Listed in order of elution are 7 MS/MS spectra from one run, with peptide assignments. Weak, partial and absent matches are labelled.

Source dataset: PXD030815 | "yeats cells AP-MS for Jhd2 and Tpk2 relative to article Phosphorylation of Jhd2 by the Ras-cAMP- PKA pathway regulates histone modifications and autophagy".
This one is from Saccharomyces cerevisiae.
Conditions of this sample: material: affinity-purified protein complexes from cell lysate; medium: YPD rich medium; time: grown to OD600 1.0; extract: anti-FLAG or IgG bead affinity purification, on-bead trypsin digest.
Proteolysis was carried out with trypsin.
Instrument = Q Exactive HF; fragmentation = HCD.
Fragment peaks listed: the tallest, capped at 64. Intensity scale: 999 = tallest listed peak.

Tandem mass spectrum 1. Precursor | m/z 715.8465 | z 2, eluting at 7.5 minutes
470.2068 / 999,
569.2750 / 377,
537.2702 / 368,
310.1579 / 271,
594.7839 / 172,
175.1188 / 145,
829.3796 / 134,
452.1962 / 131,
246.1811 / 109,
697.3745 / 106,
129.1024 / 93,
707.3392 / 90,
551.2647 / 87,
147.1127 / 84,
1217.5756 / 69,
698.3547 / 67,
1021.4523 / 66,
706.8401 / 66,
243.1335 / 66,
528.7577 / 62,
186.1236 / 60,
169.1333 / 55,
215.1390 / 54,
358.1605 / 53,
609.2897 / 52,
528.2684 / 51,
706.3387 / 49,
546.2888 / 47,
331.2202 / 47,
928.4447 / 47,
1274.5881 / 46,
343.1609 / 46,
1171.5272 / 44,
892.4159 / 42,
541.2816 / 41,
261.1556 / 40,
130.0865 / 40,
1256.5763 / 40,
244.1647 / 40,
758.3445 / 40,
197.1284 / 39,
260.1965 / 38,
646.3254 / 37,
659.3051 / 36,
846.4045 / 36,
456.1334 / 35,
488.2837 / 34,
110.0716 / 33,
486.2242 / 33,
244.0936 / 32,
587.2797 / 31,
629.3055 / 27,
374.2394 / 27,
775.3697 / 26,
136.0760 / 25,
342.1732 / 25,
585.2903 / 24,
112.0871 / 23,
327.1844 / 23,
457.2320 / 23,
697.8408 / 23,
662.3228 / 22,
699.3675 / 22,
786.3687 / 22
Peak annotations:
175.1188 y1+
331.2202 y2+
646.3254 y4+
775.3697 y5+
846.4045 y6+
537.2702 y8++
594.7839 y9++
659.3051 y10++
243.1335 b2+
358.1605 b3+
486.2242 b4+
585.2903 b5+
1256.5763 b10+
629.3055 y4-NH3+
758.3445 y5-NH3+
829.3796 y6-NH3+
928.4447 y7-NH3+
528.2684 y8-H2O++
528.7577 y8-NH3++
1171.5272 y9-NH3+
215.1390 a2+
706.8401 prec-H2O++
707.3392 prec-NH3++
343.1609 int DQV
112.0871 imm. R-NH3
Assignment: LEDQVAEEE(+57.02)RR (prob. 35%) / LEDQVAEE(+57.02)ERR (prob. 35%) / something unlisted (prob. 30%)
Too few site-determining ions to place the modification firmly.

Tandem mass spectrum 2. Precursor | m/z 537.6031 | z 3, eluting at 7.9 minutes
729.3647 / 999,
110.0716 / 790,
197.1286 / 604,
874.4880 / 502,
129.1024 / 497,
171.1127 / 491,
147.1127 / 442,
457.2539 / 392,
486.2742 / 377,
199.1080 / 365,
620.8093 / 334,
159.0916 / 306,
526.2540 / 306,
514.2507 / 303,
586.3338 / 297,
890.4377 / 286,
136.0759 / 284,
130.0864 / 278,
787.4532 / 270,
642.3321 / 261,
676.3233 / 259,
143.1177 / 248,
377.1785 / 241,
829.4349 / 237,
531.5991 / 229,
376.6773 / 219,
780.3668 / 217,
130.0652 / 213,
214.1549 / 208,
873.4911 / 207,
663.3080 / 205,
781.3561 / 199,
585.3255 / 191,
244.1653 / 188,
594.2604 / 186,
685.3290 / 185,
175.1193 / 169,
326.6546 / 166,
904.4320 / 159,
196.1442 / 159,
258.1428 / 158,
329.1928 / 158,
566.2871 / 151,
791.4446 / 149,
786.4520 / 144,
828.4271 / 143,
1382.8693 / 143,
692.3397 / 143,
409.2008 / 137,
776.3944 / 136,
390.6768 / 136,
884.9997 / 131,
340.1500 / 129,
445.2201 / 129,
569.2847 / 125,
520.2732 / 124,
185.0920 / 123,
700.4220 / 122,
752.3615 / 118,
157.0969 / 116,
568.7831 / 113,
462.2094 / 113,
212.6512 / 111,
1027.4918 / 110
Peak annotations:
147.1127 y1+
526.2540 y4+
663.3080 y5+
776.3944 y6+
890.4377 y7+
1027.4918 y8+
514.2507 y8++
620.8093 y11++
685.3290 y12++
129.1024 y1-H2O+
130.0864 y1-NH3+
258.1428 y2-H2O+
676.3233 y12-H2O++
566.2871 b6-H2O+
409.2008 b8-H2O++
214.1549 a2+
531.5991 prec-H2O+++
110.0716 imm. H
136.0759 imm. Y
Assignment: QLEGGVHNLHSYEK (prob. 99%)
Mods: none | Bonds covered: 8 of 13 | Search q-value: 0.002

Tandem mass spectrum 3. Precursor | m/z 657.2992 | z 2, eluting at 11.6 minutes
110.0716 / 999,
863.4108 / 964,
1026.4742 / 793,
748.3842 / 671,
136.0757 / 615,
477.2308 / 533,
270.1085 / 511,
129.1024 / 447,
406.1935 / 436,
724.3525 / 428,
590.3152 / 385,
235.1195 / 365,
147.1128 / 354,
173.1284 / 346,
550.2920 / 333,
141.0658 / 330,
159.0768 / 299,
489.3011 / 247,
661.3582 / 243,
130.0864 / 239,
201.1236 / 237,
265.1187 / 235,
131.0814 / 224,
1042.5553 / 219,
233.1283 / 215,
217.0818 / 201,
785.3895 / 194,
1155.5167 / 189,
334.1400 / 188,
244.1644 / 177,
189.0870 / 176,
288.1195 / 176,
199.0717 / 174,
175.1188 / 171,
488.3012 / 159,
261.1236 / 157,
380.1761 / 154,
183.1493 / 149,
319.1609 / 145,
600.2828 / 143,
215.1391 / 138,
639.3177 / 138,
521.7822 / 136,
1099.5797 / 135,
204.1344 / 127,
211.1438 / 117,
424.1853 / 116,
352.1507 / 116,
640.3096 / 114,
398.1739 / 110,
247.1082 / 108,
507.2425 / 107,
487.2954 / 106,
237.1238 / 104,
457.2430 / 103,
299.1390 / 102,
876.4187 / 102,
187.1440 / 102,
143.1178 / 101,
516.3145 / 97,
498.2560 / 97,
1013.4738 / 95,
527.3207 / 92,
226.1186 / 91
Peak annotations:
147.1128 y1+
319.1609 y3+
406.1935 y4+
477.2308 y5+
590.3152 y6+
661.3582 y7+
748.3842 y8+
863.4108 y9+
1026.4742 y10+
1155.5167 y11+
159.0768 b2+
288.1195 b3+
129.1024 y1-H2O+
130.0864 y1-NH3+
141.0658 b2-H2O+
270.1085 b3-H2O+
131.0814 a2+
189.0870 int SE-CO
199.0717 int SE-H2O
217.0818 int SE
136.0757 imm. Y
Assignment: ASEYDSALASGDK (prob. 99%)
Mods: none | Bonds covered: 10 of 12 | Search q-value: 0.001

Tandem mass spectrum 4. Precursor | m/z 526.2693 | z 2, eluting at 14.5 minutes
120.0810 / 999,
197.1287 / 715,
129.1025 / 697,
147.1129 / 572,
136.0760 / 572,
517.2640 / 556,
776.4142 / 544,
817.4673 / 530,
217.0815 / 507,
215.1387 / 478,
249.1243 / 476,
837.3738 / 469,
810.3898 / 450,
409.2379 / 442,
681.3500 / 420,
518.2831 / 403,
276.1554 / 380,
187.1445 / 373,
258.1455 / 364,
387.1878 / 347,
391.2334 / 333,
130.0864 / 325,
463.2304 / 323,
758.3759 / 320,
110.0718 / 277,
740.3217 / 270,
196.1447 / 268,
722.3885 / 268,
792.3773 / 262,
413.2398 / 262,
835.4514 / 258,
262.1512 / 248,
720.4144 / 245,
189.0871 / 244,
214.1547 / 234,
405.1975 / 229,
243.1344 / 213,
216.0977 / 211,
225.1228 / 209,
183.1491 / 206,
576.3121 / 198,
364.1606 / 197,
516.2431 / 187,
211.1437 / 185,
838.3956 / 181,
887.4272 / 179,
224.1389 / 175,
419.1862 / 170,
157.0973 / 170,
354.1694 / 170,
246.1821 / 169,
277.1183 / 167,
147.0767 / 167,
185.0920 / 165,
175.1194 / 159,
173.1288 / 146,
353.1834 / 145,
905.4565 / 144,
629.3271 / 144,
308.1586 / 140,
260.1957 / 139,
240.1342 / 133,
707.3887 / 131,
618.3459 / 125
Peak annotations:
147.1129 y1+
276.1554 y2+
405.1975 y3+
518.2831 y4+
681.3500 y5+
810.3898 y6+
129.1025 y1-H2O+
130.0864 y1-NH3+
258.1455 y2-H2O+
387.1878 y3-H2O+
792.3773 y6-H2O+
905.4565 y7-H2O+
224.1389 b2-H2O+
225.1228 b2-NH3+
353.1834 b3-H2O+
354.1694 b3-NH3+
516.2431 b4-H2O+
629.3271 b5-H2O+
758.3759 b6-H2O+
214.1547 a2+
517.2640 prec-H2O++
136.0760 imm. Y
Assignment: QLEYLEEK (prob. 99%)
Mods: none | Bonds covered: 6 of 7 | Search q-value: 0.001

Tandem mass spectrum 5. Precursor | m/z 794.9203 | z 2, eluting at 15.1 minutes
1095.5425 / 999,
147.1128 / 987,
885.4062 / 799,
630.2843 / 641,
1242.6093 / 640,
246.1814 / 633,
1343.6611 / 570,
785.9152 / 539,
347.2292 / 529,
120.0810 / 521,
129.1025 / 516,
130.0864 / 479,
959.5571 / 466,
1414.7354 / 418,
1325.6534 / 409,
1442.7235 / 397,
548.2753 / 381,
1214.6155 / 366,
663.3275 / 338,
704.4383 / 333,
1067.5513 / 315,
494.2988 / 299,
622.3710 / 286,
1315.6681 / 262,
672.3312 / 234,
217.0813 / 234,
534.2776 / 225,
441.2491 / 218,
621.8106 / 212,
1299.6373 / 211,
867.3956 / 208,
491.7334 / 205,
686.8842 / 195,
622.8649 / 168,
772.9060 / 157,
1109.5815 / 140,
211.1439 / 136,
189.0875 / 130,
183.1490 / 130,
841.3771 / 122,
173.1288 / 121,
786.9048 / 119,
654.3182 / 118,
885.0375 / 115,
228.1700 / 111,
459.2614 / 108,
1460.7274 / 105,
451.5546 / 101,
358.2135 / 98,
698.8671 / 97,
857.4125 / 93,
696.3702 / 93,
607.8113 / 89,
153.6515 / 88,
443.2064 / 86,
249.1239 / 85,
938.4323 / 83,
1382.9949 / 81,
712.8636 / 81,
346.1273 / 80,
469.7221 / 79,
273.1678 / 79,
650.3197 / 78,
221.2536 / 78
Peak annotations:
147.1128 y1+
246.1814 y2+
347.2292 y3+
494.2988 y4+
704.4383 y6+
959.5571 y9+
686.8842 y12++
217.0813 b2+
346.1273 b3+
630.2843 b5+
885.4062 b8+
443.2064 b8++
491.7334 b9++
1095.5425 b10+
548.2753 b10++
1242.6093 b11+
621.8106 b11++
1343.6611 b12+
672.3312 b12++
1442.7235 b13+
129.1025 y1-H2O+
130.0864 y1-NH3+
228.1700 y2-H2O+
867.3956 b8-H2O+
1325.6534 b12-H2O+
663.3275 b12-H2O++
712.8636 b13-H2O++
189.0875 a2+
857.4125 a8+
1067.5513 a10+
1214.6155 a11+
1315.6681 a12+
1414.7354 a13+
785.9152 prec-H2O++
183.1490 int PL-CO
211.1439 int PL
249.1239 int FT
358.2135 int PLF
459.2614 int TPLF
120.0810 imm. F
Assignment: SEEQRPGTPLFTVK (prob. 99%)
Mods: none | Bonds covered: 9 of 13 | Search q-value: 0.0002

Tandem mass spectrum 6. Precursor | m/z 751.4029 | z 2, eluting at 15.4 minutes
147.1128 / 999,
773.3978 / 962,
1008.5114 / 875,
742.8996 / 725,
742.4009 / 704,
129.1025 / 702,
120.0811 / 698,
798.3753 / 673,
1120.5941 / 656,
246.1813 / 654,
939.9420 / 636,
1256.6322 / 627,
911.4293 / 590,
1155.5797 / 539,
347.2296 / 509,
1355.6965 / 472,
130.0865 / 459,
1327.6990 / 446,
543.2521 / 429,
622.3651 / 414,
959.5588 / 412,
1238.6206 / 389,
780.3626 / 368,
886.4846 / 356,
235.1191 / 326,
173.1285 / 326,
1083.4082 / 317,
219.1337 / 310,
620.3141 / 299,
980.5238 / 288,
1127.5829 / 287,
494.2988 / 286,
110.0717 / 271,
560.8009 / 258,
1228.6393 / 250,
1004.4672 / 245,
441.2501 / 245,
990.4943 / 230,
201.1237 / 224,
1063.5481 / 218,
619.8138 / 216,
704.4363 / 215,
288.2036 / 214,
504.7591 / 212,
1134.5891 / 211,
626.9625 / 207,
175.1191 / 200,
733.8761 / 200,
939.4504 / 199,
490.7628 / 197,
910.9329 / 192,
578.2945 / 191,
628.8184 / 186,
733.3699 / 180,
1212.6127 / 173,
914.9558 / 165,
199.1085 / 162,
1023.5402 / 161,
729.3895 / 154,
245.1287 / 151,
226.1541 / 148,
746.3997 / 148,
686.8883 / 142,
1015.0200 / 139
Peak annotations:
147.1128 y1+
246.1813 y2+
347.2296 y3+
494.2988 y4+
704.4363 y6+
959.5588 y9+
622.3651 y11++
686.8883 y12++
543.2521 b4+
798.3753 b7+
1008.5114 b9+
504.7591 b9++
1155.5797 b10+
578.2945 b10++
1256.6322 b11+
628.8184 b11++
1355.6965 b12+
129.1025 y1-H2O+
130.0865 y1-NH3+
780.3626 b7-H2O+
990.4943 b9-H2O+
1238.6206 b11-H2O+
619.8138 b11-H2O++
980.5238 a9+
1127.5829 a10+
1228.6393 a11+
1327.6990 a12+
742.4009 prec-H2O++
742.8996 prec-NH3++
173.1285 int TV-CO
199.1085 int TP
201.1237 int TV
120.0811 imm. F
620.3141 b11-H2O++ isotope
Assignment: EEQRPGTPLFTVK (prob. 99%)
Mods: none | Bonds covered: 8 of 12 | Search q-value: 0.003

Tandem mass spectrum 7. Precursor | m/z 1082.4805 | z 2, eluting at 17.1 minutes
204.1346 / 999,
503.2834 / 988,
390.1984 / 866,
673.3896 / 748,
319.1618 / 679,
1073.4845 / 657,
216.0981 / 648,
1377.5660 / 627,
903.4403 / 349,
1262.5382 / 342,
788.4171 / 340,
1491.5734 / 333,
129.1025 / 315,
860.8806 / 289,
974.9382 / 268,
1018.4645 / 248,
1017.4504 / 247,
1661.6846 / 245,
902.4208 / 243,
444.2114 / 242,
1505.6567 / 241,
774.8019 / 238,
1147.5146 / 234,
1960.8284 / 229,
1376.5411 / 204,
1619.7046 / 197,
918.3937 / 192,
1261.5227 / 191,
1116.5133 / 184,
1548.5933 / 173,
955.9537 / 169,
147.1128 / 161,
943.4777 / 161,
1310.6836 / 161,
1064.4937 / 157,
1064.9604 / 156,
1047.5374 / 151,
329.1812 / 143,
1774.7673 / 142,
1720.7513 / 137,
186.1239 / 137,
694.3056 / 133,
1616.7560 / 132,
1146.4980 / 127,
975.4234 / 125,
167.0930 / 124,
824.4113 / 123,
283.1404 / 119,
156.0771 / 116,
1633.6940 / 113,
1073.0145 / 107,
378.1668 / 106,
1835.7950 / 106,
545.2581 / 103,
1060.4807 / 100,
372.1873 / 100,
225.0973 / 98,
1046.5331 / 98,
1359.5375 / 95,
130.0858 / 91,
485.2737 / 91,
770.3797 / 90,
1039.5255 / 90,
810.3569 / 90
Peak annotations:
147.1128 y1+
204.1346 y2+
319.1618 y3+
390.1984 y4+
503.2834 y5+
673.3896 y7+
788.4171 y8+
903.4403 y9+
1018.4645 y10+
1147.5146 y11+
1262.5382 y12+
1377.5660 y13+
1505.6567 y14+
1619.7046 y15+
810.3569 y15++
1720.7513 y16+
860.8806 y16++
1835.7950 y17+
918.3937 y17++
974.9382 y18++
216.0981 b2+
329.1812 b3+
444.2114 b4+
545.2581 b5+
902.4208 b8+
1017.4504 b9+
1146.4980 b10+
1261.5227 b11+
1376.5411 b12+
1491.5734 b13+
1548.5933 b14+
774.8019 b14++
1661.6846 b15+
1774.7673 b16+
1960.8284 b18+
129.1025 y1-H2O+
130.0858 y1-NH3+
186.1239 y2-H2O+
372.1873 y4-H2O+
485.2737 y5-H2O+
1633.6940 a15+
1073.4845 prec-H2O++
Assignment: TNLDTNKDDEDDDGILADGK (prob. 99%)
Mods: none | Bonds covered: 18 of 19 | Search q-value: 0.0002